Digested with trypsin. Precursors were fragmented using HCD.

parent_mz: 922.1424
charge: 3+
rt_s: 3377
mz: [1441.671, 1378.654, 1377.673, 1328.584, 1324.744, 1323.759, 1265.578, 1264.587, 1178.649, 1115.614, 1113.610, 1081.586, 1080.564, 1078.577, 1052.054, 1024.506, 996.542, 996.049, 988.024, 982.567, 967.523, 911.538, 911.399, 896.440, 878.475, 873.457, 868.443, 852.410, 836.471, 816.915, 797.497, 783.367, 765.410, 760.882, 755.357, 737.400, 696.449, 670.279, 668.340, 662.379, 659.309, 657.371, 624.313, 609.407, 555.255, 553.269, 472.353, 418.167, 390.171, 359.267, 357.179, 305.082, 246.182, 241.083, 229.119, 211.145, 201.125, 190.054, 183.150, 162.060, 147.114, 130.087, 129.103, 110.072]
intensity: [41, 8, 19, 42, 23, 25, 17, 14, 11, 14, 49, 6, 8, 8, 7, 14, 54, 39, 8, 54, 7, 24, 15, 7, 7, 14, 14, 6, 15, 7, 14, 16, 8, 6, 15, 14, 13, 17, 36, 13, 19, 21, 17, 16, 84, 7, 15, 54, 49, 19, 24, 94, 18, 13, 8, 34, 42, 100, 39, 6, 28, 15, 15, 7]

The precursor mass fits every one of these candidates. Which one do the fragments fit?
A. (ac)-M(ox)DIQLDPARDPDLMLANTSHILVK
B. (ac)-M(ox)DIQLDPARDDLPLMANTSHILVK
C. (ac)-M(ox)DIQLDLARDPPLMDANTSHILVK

Candidate B, (ac)-M(ox)DIQLDPARDDLPLMANTSHILVK. Matched b and y ions stand at 14 for A, 19 for B and 14 for C.

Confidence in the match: 99%
Fragment ions:
| m/z | ion |
|---|---|
| 190.054 | b1 |
| 305.082 | b2 |
| 555.255 | int PARDD |
| 982.567 | y9 |
| 996.542 | y18^2+ isotope |
| 418.167 | b3 |
| 1113.610 | y10 |
| 390.171 | a3 |
| 1328.584 | b11 |
| 201.125 | int DI-CO |
| 1441.671 | b12 |
| 996.049 | y18^2+ |
| 183.150 | int LP-CO |
| 668.340 | int PARDDL |
| 211.145 | int LP |
| 147.114 | y1 |
| 1323.759 | y12 |
| 357.179 | int DIQ |
| 911.538 | y8 |
| 359.267 | y3 |
| 659.309 | b5 |
| 1377.673 | b12-CH4SO |
| 246.182 | y2 |
| 609.407 | y5 |
| 130.087 | y1-NH3 |
| 129.103 | y1-H2O |
| 472.353 | y4 |
| 1264.587 | b11-CH4SO |
| 797.497 | y7 |
| 696.449 | y6 |
| 241.083 | b2-CH4SO |
| 662.379 | y12^2+ |
| 229.119 | int DI |
| 110.072 | imm H |
| 162.060 | a1 |